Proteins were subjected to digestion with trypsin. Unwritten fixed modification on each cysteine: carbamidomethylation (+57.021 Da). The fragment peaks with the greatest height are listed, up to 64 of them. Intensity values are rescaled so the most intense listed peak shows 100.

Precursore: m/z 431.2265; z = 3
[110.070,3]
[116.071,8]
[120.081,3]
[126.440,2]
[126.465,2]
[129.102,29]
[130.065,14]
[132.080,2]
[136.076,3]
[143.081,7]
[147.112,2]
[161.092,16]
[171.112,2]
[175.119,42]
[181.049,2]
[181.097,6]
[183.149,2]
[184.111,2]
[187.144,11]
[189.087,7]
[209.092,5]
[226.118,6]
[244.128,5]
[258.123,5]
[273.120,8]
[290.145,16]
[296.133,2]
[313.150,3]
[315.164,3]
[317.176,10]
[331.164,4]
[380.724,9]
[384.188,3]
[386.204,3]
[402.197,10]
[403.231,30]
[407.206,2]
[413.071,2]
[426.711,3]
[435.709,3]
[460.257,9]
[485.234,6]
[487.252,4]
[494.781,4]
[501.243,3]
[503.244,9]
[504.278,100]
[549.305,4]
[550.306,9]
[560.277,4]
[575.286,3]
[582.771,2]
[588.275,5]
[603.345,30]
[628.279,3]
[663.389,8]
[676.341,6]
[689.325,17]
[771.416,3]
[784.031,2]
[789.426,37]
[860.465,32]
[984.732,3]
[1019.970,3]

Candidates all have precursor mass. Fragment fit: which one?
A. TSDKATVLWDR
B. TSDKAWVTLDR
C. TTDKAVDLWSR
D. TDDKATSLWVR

B. Ion types: b and y; matched: 7 for A, 11 for B, 2 for C and 1 for D.

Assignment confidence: high, 99%
Ion assignments:
mz,ion
504.278,y4
175.119,y1
789.426,y6
860.465,y7
403.231,y3
603.345,y5
689.325,b6
290.145,y2
161.092,a2
402.197,internal-SDKA
503.244,b5
273.120,y2-NH3
189.087,b2
485.234,b5-H2O
258.123,internal-AW
244.128,y4-NH3²⁺
487.252,y4-NH3
494.781,y8²⁺
501.243,internal-DKAW
386.204,y3-NH3
771.416,y6-H2O
315.164,internal-DKA